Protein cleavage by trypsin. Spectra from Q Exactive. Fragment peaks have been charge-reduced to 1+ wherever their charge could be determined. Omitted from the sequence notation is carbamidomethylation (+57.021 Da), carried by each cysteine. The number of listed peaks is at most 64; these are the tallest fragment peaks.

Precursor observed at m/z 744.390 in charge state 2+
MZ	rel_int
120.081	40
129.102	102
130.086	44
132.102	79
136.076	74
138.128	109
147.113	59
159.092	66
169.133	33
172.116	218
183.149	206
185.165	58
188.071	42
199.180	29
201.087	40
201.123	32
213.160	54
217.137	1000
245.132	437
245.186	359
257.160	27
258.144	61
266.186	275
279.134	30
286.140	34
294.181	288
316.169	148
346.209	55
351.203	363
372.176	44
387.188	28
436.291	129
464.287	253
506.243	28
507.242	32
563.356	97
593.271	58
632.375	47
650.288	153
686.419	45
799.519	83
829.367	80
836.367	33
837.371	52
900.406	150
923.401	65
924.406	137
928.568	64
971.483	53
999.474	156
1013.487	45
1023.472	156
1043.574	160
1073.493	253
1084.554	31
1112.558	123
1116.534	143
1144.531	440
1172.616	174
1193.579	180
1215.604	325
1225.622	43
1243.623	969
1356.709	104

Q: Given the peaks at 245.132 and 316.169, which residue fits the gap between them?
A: Subtraction gives 71.037, which matches the residue mass of alanine (A) (71.037).

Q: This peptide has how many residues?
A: 13 residues.

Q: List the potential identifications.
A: MLAEDELRDAVLL - 0.99

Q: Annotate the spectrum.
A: 217.137 [a2], 1144.531 [b10], 245.132 [b2], 245.186 [y2], 1073.493 [b9], 1172.616 [y10], 1043.574 [y9], 316.169 [b3], 1116.534 [a10], 132.102 [y1], 185.165 [int. VL-CO], 213.160 [int. VL], 686.419 [y6], 201.087 [int. AE], 286.140 [int. DAV]

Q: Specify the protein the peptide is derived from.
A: ADP-ribosylation factor 1 (Arf1, P84078), residues 110 to 122 (not unique: other genes encoding it, 2).